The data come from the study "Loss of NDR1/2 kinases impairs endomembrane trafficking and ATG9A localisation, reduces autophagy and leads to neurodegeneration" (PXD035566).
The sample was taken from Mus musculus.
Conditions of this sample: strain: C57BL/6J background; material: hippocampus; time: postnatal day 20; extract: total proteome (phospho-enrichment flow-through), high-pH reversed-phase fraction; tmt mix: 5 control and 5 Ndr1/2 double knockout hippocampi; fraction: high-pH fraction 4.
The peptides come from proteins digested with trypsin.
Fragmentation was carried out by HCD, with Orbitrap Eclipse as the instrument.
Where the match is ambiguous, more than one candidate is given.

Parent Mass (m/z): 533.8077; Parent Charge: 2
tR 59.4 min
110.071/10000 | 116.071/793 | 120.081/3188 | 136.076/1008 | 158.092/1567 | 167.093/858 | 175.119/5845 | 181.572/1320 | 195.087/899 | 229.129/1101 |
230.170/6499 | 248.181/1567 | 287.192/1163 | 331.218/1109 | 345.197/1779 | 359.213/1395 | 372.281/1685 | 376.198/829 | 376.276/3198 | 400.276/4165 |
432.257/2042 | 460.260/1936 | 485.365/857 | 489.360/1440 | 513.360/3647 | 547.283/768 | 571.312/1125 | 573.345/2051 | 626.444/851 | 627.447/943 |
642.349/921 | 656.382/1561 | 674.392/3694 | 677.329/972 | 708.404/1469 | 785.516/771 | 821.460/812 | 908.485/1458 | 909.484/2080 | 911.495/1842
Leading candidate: (+229.16)-ETLTFAR
Match confidence: firm
PTMs: a TMT 6/10/11-plex tag on the N-terminus | Calculated monoisotopic mass: 1065.6021 Da | Intensity explained: 41% | Bonds covered: 6 of 6 | Precursor neutral mass: 1065.601 Da | Stretches of unproven order: none
Interpreted peaks:
175.119: y1 +R
708.404: y6
359.213: b1 +(+229.16)-E
460.260: b2 +T
573.345: b3 +L
674.392: b4 +T
821.460: b5 +F
158.092: y1-NH3
229.129: y2-NH3
376.198: y3-NH3
656.382: b4-H2O
331.218: a1
120.081: imm F
230.170: tag ion